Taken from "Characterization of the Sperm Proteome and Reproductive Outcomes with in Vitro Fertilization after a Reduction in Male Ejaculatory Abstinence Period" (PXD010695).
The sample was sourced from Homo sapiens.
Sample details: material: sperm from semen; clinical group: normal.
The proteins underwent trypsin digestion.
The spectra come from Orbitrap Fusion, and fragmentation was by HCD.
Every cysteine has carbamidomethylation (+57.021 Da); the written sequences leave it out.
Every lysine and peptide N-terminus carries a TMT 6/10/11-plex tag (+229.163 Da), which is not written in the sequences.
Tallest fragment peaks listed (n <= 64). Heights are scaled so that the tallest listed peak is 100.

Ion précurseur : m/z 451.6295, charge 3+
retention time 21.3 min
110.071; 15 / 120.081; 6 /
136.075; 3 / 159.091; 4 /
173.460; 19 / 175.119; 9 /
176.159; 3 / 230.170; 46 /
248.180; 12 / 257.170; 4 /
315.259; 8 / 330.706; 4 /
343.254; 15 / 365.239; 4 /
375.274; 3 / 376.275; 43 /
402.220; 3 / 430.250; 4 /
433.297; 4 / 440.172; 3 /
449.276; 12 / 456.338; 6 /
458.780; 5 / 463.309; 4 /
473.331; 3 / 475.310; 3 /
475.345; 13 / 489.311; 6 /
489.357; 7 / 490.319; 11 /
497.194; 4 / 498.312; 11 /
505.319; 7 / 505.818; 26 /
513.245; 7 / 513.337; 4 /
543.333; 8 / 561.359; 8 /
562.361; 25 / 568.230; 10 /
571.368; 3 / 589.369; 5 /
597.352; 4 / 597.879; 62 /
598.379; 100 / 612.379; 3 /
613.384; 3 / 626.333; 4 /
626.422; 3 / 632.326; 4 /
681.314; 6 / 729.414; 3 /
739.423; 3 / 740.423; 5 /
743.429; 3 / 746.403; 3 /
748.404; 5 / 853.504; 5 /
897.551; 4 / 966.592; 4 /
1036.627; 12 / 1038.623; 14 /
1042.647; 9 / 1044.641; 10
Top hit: LIDRIHK (prob. 0.98)
Elemental formula: C56[13C]8H111N15[15N]2O14; Precursor mass error: -2.9 ppm; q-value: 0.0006; Measured neutral mass: 1351.867 Da; Residues whose order the peaks leave open: none
Fragment matches:
m/z 230.170: intact tag
m/z 376.275: y1
m/z 505.818: y6++
m/z 343.254: b1
m/z 110.071: immonium H
m/z 449.276: y5++
m/z 315.259: a1
m/z 456.338: b2
m/z 489.311: b6++
m/z 257.170: y2++
m/z 897.551: y5
m/z 513.337: y2
m/z 626.422: y3
m/z 571.368: b3